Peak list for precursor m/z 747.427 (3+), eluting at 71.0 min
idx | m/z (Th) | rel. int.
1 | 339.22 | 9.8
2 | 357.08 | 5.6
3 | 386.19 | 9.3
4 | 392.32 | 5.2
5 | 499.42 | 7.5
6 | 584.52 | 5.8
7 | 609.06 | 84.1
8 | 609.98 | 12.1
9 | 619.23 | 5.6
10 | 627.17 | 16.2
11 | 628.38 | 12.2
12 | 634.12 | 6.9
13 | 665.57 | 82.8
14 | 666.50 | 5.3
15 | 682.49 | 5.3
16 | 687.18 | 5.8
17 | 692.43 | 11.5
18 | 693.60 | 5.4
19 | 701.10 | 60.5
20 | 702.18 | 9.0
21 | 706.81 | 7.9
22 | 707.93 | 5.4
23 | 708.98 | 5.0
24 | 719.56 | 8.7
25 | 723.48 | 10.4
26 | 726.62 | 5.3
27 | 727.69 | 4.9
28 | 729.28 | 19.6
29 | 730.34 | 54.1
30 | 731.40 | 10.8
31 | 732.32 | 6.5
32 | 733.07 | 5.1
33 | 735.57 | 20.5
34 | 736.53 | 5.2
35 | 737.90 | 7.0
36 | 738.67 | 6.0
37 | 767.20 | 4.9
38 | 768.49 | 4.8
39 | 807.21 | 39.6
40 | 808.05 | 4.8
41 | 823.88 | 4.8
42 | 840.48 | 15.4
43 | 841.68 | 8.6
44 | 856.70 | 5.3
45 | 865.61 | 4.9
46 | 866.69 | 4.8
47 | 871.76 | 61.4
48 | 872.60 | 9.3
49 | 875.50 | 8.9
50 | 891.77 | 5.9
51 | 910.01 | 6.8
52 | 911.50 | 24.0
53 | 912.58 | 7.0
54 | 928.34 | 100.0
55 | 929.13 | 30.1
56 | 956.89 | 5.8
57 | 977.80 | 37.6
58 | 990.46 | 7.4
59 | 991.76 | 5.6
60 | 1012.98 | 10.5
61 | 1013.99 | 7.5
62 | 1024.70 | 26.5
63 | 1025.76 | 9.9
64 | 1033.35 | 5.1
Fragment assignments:
386.19: b5
499.42: b6
609.06: y11^2
665.57: y12^2
682.49: b14^2
701.10: y13^2
723.48: b8-18 or y7-17
807.21: y15^2
840.48: b9
871.76: y16^2
911.50: b10
912.58: b10 13C
928.34: y17^2
977.80: y18^2
1012.98: y19^2
1024.70: b11
1025.76: b11 13C
Best hit: SGAAVLEIVALPEIHLPPASQK
Assignment confidence: high
Formula: C102H170N26O30
Calculated monoisotopic mass: 2239.2576 Da
Explained intensity: 58%
Bonds covered: 9 of 21
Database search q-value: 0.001
Measured neutral mass: 2239.259 Da
Residues the ladder does not order: S1-A3, I8-V9, P12-I14, H15-K22

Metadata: For digestion, trypsin was used. Mass spectrometer: LTQ Orbitrap Velos. Fragmentation method: CID. Expect fragment mass errors of up to 0.5 m/z.